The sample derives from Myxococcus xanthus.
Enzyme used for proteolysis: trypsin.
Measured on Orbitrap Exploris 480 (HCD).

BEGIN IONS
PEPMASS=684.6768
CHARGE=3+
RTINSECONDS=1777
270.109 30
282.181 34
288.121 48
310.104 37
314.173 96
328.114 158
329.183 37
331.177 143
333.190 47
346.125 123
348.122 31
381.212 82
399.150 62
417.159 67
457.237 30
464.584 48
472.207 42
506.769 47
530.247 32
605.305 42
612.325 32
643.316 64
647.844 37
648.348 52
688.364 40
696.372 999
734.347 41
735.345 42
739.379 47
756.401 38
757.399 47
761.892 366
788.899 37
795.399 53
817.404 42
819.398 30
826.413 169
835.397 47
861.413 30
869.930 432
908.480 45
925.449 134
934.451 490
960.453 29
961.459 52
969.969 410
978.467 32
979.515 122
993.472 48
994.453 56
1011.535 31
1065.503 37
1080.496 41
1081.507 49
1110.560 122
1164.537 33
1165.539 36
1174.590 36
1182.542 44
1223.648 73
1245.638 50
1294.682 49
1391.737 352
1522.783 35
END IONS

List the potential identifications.
IAESEMPALMAIREEYAK [confident, 99%]

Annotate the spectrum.
270.109 int. AES-H2O
282.181 int. PAL
288.121 int. AES
314.173 b3
328.114 int. ESE-H2O
346.125 int. ESE
348.122 int. SEM
381.212 y3
417.159 int. AESE
530.247 b5
612.325 y10++
647.844 y11++
648.348 y11++ 13C
696.372 y12++
761.892 y13++
795.399 y6
817.404 y14-H2O++
826.413 y14++
861.413 y15-NH3++
869.930 y15++
908.480 y7
925.449 y16-H2O++
934.451 y16++
961.459 y17-NH3++
969.969 y17++
979.515 y8
1110.560 y9
1223.648 y10
1294.682 y11
1391.737 y12
1522.783 y13

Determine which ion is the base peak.
The ion observed at m/z 696.372 is y12++. It represents the last 12 residues (PALMAIREEYAK), charge 2+.

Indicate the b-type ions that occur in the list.
b3 and b5.

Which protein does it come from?
Adenosylhomocysteinase (ahcY, Q1CY84), residues 29 to 46.

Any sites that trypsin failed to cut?
The peptide has 1, after R13.